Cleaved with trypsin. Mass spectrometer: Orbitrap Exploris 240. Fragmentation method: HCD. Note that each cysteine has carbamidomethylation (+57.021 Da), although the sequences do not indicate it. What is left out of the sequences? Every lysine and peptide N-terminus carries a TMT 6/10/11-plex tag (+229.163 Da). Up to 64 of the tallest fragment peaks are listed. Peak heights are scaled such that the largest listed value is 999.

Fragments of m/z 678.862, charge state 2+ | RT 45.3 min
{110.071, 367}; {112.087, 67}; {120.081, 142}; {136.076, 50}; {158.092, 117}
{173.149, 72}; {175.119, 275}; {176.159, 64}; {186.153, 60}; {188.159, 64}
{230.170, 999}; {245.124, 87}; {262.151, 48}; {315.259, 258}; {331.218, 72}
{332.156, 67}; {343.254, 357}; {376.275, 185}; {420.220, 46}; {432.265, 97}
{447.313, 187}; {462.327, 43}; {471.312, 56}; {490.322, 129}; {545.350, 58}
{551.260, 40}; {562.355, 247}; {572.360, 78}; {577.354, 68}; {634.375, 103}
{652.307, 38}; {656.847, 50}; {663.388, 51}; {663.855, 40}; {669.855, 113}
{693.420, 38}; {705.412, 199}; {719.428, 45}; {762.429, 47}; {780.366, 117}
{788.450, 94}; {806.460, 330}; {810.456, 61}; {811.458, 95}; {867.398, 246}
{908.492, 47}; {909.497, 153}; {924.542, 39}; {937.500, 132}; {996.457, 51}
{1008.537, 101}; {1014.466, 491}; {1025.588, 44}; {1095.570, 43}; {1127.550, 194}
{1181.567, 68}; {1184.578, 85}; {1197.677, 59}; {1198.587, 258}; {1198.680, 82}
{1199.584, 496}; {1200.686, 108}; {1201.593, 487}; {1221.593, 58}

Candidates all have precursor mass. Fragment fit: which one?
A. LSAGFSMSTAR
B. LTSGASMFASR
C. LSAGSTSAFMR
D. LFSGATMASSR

LFSGATMASSR (D). The b and y ion matches total 5 for A, 5 for B, 3 for C and 17 for D.

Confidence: near certain, 99%
Ion assignments:
112.09 → imm(R-17)
120.08 → imm(F)
158.09 → y1-17
175.12 → y1
230.17 → whole tag
245.12 → y2-17
262.15 → y2
315.26 → a1
332.16 → y3-17
343.25 → b1
420.22 → y4
462.33 → a2
490.32 → b2
551.26 → y5
577.35 → b3
634.38 → b4
652.31 → y6
669.86 → precursor-18^2
705.41 → b5
780.37 → y8
788.45 → b6-18
806.46 → b6
867.40 → y9
937.50 → b7
996.46 → y10-18
1008.54 → b8
1014.47 → y10
1095.57 → b9